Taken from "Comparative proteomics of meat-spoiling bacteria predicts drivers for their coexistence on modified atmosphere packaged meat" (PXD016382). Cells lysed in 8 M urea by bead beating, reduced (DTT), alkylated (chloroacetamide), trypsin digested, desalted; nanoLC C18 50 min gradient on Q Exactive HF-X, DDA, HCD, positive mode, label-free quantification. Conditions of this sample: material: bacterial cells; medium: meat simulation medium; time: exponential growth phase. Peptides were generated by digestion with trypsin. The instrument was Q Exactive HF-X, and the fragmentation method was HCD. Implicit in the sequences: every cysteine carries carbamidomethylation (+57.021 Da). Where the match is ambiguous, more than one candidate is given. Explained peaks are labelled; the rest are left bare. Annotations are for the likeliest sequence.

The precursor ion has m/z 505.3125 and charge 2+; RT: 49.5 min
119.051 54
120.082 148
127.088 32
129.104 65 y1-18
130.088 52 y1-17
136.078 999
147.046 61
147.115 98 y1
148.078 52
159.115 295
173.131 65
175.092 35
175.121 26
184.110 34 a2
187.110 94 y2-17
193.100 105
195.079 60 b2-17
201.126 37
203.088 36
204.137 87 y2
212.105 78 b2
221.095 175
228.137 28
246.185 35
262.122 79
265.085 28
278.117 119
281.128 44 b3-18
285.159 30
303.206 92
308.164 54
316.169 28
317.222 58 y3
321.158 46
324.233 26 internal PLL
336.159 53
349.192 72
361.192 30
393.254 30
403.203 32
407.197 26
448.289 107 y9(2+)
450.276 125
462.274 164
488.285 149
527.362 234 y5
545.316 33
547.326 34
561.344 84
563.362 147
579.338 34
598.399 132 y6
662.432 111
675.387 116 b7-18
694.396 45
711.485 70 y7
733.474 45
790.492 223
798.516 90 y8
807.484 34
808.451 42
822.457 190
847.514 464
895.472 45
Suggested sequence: NPSLAPLLGK (0.99)
Calculated mass: 1008.5968 Da | Matched intensity: 23%